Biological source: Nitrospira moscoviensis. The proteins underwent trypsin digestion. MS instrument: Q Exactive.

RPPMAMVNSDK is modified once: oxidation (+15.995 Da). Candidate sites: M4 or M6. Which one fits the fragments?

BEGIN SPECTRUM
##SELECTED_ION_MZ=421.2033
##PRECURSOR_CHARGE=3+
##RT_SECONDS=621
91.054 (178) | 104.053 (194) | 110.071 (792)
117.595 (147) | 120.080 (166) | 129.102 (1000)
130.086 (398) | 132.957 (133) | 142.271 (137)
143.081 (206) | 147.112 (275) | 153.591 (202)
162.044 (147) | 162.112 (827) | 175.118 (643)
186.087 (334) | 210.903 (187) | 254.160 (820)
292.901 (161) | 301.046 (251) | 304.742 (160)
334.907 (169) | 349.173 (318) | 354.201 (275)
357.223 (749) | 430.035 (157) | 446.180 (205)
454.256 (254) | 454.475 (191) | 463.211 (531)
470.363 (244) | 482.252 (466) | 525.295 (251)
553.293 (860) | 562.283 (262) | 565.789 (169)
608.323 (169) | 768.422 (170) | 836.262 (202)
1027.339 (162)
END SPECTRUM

The location is M6: RPPMAM[Oxidation]VNSDK. A modification at M6 accounts for b4 at 482.252 and b5 at 553.293, whereas one at M4 does not.

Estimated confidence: almost certain
Labelled peaks:
147.112 y1
349.173 y3
463.211 y4
562.283 y5
254.160 b2
482.252 b4
553.293 b5
129.102 y1-H2O
130.086 y1-NH3
446.180 y4-NH3
454.256 a4
525.295 a5
104.053 Imm-M